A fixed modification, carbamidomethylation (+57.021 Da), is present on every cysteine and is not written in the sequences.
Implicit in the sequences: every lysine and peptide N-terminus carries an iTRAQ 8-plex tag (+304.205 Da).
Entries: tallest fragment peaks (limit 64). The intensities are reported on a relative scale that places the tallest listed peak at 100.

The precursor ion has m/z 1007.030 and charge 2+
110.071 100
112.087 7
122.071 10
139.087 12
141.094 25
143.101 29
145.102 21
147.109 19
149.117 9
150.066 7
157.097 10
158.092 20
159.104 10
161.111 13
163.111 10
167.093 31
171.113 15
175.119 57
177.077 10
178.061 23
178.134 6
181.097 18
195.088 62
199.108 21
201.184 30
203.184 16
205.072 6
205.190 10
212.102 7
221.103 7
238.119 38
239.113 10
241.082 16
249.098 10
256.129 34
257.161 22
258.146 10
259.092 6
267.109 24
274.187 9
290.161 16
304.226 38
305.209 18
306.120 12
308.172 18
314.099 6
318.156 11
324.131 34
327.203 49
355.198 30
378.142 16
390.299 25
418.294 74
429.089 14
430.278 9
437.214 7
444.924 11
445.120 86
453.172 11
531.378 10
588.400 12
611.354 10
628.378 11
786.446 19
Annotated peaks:
* 175.119 = y1 +R
* 274.187 = y2 +V
* 430.278 = y4 +GV
* 628.378 = y6 +PT
* 786.446 = y8 +SA
* 418.294 = b1 +L
* 531.378 = b2 +I
* 588.400 = b3 +G
* 158.092 = y1-17
* 257.161 = y2-17
* 611.354 = y6-17
* 390.299 = a1
* 238.119 = int. SAP-18
* 256.129 = int. SAP
* 258.146 = int. TGV
* 306.120 = int. GHE-18
* 308.172 = int. IGH
* 324.131 = int. GHE
* 355.198 = int. PTGV
* 437.214 = int. IGHE
* 453.172 = int. GHEE
* 110.071 = imm H
* 112.087 = imm R-17
* 305.209 = tag ion
ID: LIGHEEEDSAPTGVVR (confidence 0.99)
Cleavages seen: 8 of 15

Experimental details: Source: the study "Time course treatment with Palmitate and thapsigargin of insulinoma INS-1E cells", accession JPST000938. The sample was sourced from Rattus rattus. Conditions of this sample: material: INS-1E insulinoma cells; strain: INS-1E. The peptides come from proteins digested with trypsin. Peptides were fragmented with HCD and the spectra were recorded on LTQ Orbitrap Velos.